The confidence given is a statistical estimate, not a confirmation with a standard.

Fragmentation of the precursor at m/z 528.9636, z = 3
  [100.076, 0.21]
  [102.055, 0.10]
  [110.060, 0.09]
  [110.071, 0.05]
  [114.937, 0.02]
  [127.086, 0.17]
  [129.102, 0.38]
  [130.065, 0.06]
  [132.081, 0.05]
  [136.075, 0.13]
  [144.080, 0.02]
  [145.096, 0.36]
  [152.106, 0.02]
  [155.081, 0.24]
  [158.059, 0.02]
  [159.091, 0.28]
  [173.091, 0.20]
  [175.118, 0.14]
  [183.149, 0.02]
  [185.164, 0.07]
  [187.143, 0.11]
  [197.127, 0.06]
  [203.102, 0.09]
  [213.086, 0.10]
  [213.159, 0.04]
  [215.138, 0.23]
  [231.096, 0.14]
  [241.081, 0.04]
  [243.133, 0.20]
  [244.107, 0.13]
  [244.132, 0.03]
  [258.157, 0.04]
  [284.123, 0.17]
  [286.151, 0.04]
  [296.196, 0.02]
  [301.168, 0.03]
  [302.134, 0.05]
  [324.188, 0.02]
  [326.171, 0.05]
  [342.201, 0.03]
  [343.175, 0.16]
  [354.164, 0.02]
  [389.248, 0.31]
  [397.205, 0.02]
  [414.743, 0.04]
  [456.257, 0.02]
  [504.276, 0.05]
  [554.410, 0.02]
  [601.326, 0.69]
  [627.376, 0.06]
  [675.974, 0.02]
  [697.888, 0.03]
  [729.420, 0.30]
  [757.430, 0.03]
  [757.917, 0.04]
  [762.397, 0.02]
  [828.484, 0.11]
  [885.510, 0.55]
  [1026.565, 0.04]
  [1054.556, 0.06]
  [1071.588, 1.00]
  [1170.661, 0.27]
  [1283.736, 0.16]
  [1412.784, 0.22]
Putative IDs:
  ATELVWGVKPDLTR [0.99]
PTMs: none; Chemical formula: C72H117N19O21; Calculated monoisotopic mass: 1583.8671 Da; Intensity explained: 82%; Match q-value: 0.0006; From protein: Metallodipeptidase (DASC09_003940, A0AAV5QEC6); Position in protein: 407-420; Precursor neutral mass: 1583.869 Da; Order not fixed by the main ion series: A1-T2, L12-T13
Peak annotations:
  [100.076, 0.21] (?)
  [102.055, 0.10] (imm(E))
  [110.060, 0.09] (?)
  [110.071, 0.05] (?)
  [114.937, 0.02] (?)
  [127.086, 0.17] (?)
  [129.102, 0.38] (?)
  [130.065, 0.06] (?)
  [132.081, 0.05] (?)
  [136.075, 0.13] (?)
  [144.080, 0.02] (?)
  [145.096, 0.36] (a2)
  [152.106, 0.02] (?)
  [155.081, 0.24] (b2-H2O)
  [158.059, 0.02] (?)
  [159.091, 0.28] (imm(W))
  [173.091, 0.20] (b2)
  [175.118, 0.14] (y1)
  [183.149, 0.02] (?)
  [185.164, 0.07] (internal-LV-CO)
  [187.143, 0.11] (internal-LT-CO)
  [197.127, 0.06] (internal-LT-H2O)
  [203.102, 0.09] (internal-TE-CO)
  [213.086, 0.10] (internal-PD)
  [213.159, 0.04] (internal-LV)
  [215.138, 0.23] (internal-LT)
  [231.096, 0.14] (internal-TE)
  [241.081, 0.04] (?)
  [243.133, 0.20] (internal-EL)
  [244.107, 0.13] (internal-WG)
  [244.132, 0.03] (y4-NH3++)
  [258.157, 0.04] (y2-H2O)
  [284.123, 0.17] (b3-H2O)
  [286.151, 0.04] (internal-VW)
  [296.196, 0.02] (?)
  [301.168, 0.03] (y5++)
  [302.134, 0.05] (b3)
  [324.188, 0.02] (internal-ELV-H2O)
  [326.171, 0.05] (internal-PDL)
  [342.201, 0.03] (internal-ELV)
  [343.175, 0.16] (internal-VWG)
  [354.164, 0.02] (?)
  [389.248, 0.31] (y3)
  [397.205, 0.02] (b4-H2O)
  [414.743, 0.04] (y7++)
  [456.257, 0.02] (internal-LVWG)
  [504.276, 0.05] (y4)
  [554.410, 0.02] (?)
  [601.326, 0.69] (y5)
  [627.376, 0.06] (?)
  [675.974, 0.02] (?)
  [697.888, 0.03] (y12-H2O++)
  [729.420, 0.30] (y6)
  [757.430, 0.03] (?)
  [757.917, 0.04] (?)
  [762.397, 0.02] (?)
  [828.484, 0.11] (y7)
  [885.510, 0.55] (y8)
  [1026.565, 0.04] (?)
  [1054.556, 0.06] (y9-NH3)
  [1071.588, 1.00] (y9)
  [1170.661, 0.27] (y10)
  [1283.736, 0.16] (y11)
  [1412.784, 0.22] (y12)

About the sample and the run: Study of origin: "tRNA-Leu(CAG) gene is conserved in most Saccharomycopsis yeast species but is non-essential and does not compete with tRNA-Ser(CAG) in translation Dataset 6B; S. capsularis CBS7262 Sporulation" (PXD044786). Species of origin: Saccharomycopsis capsularis. Conditions of this sample: strain: CBS7262; material: cells; treatment: sporulation conditions; medium: YM agar; time: 24 days at 25°C. The peptides come from proteins digested with trypsin. What were the spectra measured on? Q Exactive. Processing: isotope clusters collapsed and converted to charge 1; other peaks left as measured.